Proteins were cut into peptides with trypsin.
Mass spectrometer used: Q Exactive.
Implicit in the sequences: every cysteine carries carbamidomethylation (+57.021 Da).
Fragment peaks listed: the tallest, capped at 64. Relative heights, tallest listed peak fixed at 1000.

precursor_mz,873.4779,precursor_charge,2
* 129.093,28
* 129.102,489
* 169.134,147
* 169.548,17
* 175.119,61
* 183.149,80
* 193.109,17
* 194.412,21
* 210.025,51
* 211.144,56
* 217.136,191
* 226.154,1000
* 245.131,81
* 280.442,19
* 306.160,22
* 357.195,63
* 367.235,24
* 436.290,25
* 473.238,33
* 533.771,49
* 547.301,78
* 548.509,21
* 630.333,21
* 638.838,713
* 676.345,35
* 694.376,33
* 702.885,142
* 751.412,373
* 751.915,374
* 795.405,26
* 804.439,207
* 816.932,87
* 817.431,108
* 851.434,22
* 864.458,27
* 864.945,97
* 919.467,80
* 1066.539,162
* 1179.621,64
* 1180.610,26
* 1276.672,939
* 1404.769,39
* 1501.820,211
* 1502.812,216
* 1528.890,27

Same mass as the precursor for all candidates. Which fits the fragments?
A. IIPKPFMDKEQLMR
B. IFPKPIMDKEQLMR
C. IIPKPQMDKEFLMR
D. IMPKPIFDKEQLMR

Candidate D: IMPKPIFDKEQLMR.

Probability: 99%
Peak identities:
- y1+, 175.119
- internal-PI-CO, 183.149
- internal-PI, 211.144
- a2+, 217.136
- internal-PK, 226.154
- b2+, 245.131
- y2+, 306.160
- internal-MPK, 357.195
- internal-PKPI, 436.290
- internal-PIFD, 473.238
- y8++, 533.771
- y4+, 547.301
- y10-NH3++, 630.333
- y10++, 638.838
- y5+, 676.345
- y11-NH3++, 694.376
- y11++, 702.885
- y12++, 751.412
- y12++ iso1, 751.915
- y6+, 804.439
- y13++, 816.932
- y13++ iso1, 817.431
- y7+, 919.467
- y8+, 1066.539
- y9+, 1179.621
- y10+, 1276.672
- y11+, 1404.769
- y12+, 1501.820
- y12+ iso1, 1502.812